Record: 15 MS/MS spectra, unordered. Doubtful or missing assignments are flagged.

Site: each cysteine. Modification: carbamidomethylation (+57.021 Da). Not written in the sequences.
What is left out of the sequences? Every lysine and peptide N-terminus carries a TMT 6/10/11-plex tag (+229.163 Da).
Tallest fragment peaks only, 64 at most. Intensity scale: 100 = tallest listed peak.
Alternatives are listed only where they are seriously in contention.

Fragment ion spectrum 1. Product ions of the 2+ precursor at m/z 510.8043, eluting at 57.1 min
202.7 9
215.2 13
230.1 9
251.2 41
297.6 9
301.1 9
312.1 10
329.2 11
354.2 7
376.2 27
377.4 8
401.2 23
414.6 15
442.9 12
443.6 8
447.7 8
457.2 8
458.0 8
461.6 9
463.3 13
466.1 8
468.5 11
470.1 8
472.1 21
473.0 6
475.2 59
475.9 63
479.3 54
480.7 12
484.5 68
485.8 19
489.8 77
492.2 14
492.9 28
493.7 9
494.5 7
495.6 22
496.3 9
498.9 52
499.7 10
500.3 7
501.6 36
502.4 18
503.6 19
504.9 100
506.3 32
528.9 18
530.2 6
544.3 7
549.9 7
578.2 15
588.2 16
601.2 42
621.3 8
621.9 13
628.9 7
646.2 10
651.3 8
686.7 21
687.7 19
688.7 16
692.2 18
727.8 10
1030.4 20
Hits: not identified

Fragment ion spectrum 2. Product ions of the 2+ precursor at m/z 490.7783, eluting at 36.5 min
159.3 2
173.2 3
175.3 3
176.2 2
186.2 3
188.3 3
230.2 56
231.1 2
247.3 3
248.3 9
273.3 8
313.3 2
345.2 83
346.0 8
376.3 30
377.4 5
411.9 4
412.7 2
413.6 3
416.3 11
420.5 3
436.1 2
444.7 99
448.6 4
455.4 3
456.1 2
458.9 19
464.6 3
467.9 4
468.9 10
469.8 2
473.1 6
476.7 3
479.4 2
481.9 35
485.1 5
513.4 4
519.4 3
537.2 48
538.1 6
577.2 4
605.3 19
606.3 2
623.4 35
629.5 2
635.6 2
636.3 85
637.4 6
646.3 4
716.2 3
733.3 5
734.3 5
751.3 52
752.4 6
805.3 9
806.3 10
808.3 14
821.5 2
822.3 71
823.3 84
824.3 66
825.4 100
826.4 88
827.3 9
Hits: unidentified

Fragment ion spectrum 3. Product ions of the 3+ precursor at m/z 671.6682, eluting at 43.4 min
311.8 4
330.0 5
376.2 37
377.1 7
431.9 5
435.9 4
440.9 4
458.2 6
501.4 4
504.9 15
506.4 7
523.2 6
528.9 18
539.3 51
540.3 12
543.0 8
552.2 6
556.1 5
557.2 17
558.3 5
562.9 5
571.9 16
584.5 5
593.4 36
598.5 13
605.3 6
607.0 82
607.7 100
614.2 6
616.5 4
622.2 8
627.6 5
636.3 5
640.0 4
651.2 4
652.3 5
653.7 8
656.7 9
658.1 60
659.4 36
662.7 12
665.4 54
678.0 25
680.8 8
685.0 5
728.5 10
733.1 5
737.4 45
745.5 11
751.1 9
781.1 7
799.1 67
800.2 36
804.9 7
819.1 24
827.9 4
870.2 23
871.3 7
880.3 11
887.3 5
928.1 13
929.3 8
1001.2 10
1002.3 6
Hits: unassigned

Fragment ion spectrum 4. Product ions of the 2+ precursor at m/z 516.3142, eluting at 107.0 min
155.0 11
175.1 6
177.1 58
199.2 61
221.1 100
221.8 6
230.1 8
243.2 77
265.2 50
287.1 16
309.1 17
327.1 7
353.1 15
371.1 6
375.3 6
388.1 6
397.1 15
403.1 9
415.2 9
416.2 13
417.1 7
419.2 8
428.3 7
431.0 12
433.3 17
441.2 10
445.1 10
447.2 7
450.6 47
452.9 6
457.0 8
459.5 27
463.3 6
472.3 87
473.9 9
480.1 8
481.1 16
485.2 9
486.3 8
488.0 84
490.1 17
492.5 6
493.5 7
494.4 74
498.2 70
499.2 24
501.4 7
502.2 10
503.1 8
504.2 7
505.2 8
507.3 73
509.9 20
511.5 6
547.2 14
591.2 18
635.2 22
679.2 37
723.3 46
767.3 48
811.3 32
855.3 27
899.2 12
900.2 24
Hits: unknown

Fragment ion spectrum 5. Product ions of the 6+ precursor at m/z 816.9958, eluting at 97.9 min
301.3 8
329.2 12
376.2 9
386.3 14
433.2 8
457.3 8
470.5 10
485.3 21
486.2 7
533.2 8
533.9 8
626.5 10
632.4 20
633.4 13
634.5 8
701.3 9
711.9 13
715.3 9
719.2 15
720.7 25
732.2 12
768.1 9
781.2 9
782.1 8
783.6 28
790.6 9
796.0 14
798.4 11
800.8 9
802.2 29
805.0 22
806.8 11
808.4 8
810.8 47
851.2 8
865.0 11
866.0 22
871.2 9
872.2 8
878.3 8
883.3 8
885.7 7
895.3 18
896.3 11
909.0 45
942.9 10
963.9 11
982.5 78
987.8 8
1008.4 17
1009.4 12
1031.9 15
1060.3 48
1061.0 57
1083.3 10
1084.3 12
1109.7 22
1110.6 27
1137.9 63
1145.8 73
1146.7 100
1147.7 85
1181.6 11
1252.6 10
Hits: unassigned

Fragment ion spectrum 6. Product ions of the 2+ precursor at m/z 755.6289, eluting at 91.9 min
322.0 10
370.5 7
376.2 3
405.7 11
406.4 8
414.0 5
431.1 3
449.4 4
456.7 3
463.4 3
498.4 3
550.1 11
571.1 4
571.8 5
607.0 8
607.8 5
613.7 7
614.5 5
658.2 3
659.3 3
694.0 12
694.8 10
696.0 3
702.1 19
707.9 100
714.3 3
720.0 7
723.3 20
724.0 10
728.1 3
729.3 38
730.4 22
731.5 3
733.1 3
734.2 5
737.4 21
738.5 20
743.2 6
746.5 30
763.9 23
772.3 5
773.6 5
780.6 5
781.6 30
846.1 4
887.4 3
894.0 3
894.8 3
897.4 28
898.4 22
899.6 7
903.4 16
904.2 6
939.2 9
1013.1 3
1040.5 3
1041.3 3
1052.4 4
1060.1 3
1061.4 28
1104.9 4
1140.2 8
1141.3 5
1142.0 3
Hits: unidentified

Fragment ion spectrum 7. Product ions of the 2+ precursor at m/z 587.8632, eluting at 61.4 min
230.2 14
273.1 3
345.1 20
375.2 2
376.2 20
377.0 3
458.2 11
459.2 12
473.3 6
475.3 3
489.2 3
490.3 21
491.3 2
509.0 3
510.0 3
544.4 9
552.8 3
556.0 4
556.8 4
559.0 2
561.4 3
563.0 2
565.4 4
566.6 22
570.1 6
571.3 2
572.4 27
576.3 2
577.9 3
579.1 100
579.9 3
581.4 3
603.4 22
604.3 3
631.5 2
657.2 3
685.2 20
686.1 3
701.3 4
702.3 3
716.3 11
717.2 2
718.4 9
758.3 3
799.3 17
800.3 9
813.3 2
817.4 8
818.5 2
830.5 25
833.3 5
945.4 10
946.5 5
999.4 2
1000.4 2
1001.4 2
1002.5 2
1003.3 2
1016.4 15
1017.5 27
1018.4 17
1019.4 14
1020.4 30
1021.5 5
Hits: unknown

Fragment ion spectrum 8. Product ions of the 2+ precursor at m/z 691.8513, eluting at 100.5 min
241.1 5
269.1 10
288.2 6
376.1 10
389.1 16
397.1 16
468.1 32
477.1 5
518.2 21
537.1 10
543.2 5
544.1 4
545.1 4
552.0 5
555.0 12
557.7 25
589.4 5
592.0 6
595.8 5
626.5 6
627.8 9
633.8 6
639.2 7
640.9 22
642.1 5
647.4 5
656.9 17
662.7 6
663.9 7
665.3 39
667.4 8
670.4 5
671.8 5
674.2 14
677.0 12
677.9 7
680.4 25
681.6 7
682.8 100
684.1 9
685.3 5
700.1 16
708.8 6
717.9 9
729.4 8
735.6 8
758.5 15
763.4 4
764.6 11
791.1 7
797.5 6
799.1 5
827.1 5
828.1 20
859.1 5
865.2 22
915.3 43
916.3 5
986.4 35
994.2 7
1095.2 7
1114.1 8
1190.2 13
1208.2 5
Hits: unidentified

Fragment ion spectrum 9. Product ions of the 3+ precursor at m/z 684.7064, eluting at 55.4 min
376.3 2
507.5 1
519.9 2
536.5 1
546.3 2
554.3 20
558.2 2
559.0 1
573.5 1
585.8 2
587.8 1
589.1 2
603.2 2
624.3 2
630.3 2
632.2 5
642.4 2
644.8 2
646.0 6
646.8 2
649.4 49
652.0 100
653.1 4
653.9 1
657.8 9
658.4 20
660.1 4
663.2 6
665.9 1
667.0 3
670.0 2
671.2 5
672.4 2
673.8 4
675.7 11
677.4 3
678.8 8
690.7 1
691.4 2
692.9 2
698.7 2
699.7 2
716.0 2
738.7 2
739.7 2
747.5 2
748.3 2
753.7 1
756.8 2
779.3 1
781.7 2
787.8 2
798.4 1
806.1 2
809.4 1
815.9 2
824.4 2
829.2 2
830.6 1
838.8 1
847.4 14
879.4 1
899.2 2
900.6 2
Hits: {"QAELPNRS(ph)PGFGIK": "probable"}
Peak identities:
y1 376.3
y3 546.3
y6 847.4
b3 558.2
b7(2+) 519.9
y10-98(2+) 642.4
b8-98(2+) 554.3

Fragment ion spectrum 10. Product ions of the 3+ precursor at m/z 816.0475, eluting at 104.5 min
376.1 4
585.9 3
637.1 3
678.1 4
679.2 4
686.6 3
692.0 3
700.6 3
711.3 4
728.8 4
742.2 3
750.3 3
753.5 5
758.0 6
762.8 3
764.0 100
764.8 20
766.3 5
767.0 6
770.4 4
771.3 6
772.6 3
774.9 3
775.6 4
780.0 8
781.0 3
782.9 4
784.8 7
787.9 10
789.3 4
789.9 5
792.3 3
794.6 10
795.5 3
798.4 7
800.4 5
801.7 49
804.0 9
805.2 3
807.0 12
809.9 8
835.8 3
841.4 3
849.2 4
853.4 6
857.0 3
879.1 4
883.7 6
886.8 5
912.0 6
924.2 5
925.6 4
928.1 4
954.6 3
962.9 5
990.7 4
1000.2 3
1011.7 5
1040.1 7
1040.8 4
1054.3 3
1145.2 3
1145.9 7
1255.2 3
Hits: unidentified

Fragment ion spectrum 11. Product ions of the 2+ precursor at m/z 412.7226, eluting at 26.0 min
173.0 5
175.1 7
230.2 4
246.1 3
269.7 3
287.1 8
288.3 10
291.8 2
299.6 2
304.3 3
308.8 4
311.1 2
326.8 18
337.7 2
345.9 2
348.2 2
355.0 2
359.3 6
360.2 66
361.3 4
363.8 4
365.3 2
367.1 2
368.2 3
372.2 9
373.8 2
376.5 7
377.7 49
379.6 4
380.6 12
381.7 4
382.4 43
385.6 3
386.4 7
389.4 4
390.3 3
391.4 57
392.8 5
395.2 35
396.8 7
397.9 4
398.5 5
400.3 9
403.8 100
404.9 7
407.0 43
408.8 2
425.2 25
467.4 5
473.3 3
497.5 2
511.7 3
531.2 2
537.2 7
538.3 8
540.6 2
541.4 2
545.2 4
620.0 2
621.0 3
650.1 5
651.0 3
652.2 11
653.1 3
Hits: none found

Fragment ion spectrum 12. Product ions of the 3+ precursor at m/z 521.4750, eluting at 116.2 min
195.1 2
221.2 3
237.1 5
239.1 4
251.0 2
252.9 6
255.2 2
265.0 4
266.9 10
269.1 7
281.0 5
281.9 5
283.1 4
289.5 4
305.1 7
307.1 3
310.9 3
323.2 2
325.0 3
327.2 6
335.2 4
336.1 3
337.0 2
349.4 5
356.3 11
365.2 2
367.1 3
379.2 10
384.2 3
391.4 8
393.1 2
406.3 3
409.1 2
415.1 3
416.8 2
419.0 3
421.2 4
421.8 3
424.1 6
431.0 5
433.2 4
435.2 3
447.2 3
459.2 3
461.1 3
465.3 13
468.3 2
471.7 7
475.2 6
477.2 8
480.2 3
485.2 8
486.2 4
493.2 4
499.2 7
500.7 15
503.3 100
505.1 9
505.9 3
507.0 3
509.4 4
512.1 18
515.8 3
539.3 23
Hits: no peptide assigned

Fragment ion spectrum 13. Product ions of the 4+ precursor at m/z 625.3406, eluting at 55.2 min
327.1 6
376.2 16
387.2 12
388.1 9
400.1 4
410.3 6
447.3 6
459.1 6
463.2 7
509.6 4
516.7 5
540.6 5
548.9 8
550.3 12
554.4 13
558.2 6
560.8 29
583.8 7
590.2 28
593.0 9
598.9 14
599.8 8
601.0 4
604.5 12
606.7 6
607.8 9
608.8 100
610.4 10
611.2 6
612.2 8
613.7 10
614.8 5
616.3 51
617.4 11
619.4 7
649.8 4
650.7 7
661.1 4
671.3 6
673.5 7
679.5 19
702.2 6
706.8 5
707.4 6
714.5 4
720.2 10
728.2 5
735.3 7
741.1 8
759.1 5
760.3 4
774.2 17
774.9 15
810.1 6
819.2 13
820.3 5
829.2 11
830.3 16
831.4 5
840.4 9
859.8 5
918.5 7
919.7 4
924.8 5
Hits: {"LNPPPAPPARS(ph)PTTELSSK": "possible", "LNPPPAPPARSPT(ph)TELSSK": "unlikely", "LNPPPAPPARSPTT(ph)ELSSK": "unlikely"}
The site of the modification is ambiguous.
Peak identities for the first candidate:
y1 376.2
y2 463.2
y3 550.3
y13(2+) 840.4
y13(3+) 560.8
b3 554.4
b15(2+) 918.5
y16-98(3+) or y15(3+) 616.3

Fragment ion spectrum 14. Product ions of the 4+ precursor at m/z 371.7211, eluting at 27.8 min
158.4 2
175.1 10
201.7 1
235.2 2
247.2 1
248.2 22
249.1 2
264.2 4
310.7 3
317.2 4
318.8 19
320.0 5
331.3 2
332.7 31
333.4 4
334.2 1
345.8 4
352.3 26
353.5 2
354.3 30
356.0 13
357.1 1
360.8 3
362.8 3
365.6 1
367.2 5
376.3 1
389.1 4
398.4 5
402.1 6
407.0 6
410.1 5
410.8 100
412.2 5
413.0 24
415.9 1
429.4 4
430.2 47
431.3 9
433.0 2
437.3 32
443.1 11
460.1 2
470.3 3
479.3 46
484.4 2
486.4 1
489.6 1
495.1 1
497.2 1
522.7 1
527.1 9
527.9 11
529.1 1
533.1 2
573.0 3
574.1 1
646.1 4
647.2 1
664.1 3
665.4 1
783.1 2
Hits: none found

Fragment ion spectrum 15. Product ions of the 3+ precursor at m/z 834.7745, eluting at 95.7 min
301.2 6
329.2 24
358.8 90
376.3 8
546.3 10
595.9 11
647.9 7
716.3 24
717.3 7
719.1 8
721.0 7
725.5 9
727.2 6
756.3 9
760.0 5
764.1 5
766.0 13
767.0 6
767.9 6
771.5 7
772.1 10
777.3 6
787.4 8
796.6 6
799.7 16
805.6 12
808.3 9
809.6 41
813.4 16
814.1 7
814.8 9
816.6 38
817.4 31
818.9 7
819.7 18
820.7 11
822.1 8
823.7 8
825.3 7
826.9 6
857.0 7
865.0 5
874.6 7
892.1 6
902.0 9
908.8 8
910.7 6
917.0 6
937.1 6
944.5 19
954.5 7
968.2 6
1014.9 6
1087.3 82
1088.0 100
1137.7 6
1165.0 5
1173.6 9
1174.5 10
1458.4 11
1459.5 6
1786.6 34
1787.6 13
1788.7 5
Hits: {"VPGFGETFSMEFLDPSKR": "likely"}
Peak identities:
y4 716.3
y4(2+) 358.8
y6 944.5
y7(2+) 546.3
y13(2+) 908.8
y14(2+) 937.1
y17(2+) 1088.0
y17(3+) 725.5
b1 329.2
b6 816.6
b14 1786.6
y5-18 813.4
a1 301.2
y4 13C 717.3
b14 13C 1787.6

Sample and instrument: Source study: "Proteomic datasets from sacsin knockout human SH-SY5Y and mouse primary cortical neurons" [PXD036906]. This sample is of Mus musculus origin. Digestion: trypsin. Precursors were fragmented using CID. Fragments were measured at unit resolution, so match them within 0.5 m/z.